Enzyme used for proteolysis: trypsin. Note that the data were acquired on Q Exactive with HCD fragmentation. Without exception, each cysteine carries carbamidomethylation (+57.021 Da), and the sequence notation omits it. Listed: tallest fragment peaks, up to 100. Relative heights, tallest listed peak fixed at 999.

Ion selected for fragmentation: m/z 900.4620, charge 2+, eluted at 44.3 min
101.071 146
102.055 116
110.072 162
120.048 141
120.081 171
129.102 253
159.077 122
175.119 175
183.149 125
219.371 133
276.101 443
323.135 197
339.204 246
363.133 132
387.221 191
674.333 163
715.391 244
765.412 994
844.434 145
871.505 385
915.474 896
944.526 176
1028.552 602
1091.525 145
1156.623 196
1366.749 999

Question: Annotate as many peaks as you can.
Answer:
101.071,immonium Q
102.055,immonium E
159.077,b2
276.101,internal M(ox)Q
339.204,internal QPI
363.133,internal SM(ox)Q
387.221,y3
715.391,y7
844.434,y8
915.474,y9
1028.552,y10
1156.623,y11
1366.749,y13

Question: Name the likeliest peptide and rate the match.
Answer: ASM(ox)QPIQIAEGTGITTR(+10)
ID confidence: 99%

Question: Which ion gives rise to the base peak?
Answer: The peak at m/z 1366.749 belongs to y13, i.e. the last 13 residues (PIQIAEGTGITTR), charge 1+.

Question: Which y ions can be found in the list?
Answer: y3, y7, y8, y9, y10, y11 and y13.

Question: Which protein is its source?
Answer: Nuclear mitotic apparatus protein 1 (NUMA1, Q14980), residues 1968 to 1984.